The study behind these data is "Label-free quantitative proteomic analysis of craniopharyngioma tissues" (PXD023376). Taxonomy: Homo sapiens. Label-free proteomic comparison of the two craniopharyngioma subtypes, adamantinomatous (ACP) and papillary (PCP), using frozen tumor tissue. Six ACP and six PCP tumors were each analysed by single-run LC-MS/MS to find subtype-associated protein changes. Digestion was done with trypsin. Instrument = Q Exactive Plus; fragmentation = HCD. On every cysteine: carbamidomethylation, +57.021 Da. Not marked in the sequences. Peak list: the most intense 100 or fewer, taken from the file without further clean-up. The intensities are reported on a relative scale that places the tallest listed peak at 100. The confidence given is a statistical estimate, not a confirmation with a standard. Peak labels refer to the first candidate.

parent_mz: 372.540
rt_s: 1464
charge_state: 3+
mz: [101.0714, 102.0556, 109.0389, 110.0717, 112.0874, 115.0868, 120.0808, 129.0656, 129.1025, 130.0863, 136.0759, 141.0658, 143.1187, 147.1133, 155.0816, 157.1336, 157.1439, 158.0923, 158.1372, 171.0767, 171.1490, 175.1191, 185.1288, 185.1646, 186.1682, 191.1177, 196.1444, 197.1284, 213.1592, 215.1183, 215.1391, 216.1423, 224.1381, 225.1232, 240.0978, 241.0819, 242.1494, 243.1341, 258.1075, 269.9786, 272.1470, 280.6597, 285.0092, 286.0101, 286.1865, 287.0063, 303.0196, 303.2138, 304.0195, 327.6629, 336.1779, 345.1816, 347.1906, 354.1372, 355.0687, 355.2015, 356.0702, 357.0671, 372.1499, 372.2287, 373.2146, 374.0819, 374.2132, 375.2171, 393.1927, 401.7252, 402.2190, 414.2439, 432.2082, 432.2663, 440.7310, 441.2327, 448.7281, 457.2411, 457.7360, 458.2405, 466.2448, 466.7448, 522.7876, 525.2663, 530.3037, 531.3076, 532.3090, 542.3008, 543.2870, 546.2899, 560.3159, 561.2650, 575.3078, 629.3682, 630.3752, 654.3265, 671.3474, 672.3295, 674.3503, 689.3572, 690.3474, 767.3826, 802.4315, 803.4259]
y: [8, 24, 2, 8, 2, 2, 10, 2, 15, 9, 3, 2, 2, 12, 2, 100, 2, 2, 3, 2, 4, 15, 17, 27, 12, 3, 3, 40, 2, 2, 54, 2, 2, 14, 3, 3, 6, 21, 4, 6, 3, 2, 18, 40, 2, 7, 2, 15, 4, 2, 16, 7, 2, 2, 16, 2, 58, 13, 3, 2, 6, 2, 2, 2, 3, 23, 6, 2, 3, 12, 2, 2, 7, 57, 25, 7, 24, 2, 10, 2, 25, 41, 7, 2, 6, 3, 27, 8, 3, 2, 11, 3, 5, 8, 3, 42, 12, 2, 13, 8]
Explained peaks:
147.1133  y1+
303.2138  y2+
560.3159  y4+
280.6597  y4++
689.3572  y5+
345.1816  y5++
802.4315  y6+
401.7252  y6++
466.2448  y7++
522.7876  y8++
185.1288  b2+
129.1025  y1-H2O+
130.0863  y1-NH3+
286.1865  y2-NH3+
414.2439  y3-H2O+
542.3008  y4-H2O+
543.2870  y4-NH3+
272.1470  y4-NH3++
671.3474  y5-H2O+
672.3295  y5-NH3+
336.1779  y5-H2O++
457.2411  y7-H2O++
457.7360  y7-NH3++
157.1336  a2+
215.1391  internal LE-CO
225.1232  internal LE-H2O
240.0978  internal EQ-H2O
243.1341  internal LE
258.1075  internal EQ
101.0714  imm. Q
102.0556  imm. E
112.0874  imm. R-NH3
158.1372  a2+ M+1
216.1423  internal LE-CO M+1
458.2405  y7-NH3++ M+1
466.7448  y7++ M+1
Rank 1: ALELEQERK
Probability correct: 0.99
PTMs: none
Matched intensity: 53%
Bonds covered: 7 of 8
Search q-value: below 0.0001